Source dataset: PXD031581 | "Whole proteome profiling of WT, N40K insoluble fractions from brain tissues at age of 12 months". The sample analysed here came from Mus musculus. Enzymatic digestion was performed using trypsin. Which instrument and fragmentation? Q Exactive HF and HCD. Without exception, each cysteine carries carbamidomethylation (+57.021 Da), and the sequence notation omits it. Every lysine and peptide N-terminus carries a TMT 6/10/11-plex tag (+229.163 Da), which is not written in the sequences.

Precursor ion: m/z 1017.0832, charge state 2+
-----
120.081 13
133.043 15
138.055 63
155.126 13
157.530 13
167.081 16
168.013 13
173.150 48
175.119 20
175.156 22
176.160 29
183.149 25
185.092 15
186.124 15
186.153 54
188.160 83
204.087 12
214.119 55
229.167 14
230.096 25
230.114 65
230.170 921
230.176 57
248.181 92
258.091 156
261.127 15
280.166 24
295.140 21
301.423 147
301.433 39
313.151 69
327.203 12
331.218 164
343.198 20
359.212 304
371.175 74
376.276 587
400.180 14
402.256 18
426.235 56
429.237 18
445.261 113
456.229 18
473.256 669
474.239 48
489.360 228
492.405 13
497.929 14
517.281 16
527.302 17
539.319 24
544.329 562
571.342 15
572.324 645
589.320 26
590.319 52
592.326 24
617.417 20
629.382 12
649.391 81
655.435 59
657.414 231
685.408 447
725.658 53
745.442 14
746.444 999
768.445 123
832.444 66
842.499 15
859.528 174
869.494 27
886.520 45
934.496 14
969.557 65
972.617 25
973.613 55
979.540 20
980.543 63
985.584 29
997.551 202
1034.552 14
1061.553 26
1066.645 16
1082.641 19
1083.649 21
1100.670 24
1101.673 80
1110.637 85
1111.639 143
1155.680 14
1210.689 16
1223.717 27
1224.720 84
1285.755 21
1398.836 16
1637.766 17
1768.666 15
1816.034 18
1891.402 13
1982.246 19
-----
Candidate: ENVIM[+15.9949]TQILPCIK, 99%
Calculated monoisotopic mass: 2032.1467 Da | Precursor error: +2.6 ppm | Share of listed intensity explained: 77% | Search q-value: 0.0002 | From protein: Serine/threonine-protein phosphatase 2A 65 kDa regulatory subunit A alpha isoform (Ppp2r1a, Q76MZ3) | Protein positions: 319-331 | Taxon: Mus musculus | Observed mass: 2032.152 Da
Peak assignments:
- immonium C(cam), 133.043
- int NV-CO, 186.124
- int NV, 214.119
- int PC-CO, 230.096
- int TQ, 230.114
- intact tag, 230.170
- int PC, 258.091
- int IM[+15.9949], 261.127
- int NVI, 327.203
- a1, 331.218
- int TQI, 343.198
- b1, 359.212
- int LPC, 371.175
- y1, 376.276
- a2, 445.261
- b2-NH3, 456.229
- b2, 473.256
- int NVIM[+15.9949], 474.239
- y2, 489.360
- a3, 544.329
- b3, 572.324
- y3, 649.391
- a4, 657.414
- b4, 685.408
- y4, 746.444
- b5-CH4SO, 768.445
- b5, 832.444
- y5-NH3, 842.499
- y5, 859.528
- b6-CH4SO, 869.494
- y6, 972.617
- b7-CH4SO, 997.551
- b7, 1061.553
- y7-NH3, 1083.649
- y7, 1100.670
- b8-CH4SO, 1110.637
- b9-CH4SO, 1223.717